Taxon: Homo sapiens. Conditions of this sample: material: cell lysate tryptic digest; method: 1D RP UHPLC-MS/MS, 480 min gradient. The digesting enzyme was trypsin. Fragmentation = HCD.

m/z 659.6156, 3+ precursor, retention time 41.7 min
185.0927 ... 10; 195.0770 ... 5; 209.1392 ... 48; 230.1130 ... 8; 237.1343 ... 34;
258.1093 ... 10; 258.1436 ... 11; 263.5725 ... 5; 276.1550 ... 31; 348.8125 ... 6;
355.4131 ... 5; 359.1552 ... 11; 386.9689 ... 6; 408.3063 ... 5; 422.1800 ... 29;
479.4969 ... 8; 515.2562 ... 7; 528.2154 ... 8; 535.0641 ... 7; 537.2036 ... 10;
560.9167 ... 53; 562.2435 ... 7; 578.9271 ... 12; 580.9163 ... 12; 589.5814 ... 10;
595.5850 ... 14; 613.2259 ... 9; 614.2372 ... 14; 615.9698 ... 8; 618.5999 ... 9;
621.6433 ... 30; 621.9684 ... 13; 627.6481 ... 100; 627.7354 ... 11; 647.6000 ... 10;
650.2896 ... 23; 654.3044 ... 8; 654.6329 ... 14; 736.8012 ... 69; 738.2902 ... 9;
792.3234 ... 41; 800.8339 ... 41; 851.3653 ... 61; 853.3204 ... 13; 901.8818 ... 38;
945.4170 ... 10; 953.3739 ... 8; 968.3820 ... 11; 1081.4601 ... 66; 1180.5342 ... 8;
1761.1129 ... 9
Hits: {"SSTTQSSETSKDSMEDEK": 0.90}
Modifications: none; Precursor error: +4.3 ppm; Neutral mass: 1975.825 Da
Ion assignments: y13(2+) 736.80; y15(2+) 851.37; y14-NH3(2+) 792.32; y14(2+) 800.83; y16(2+) 901.88; y2 276.16; y7 853.32; b4-H2O 359.16; y2-H2O 258.14; b3-H2O 258.11; y17(2+) 945.42; y6 738.29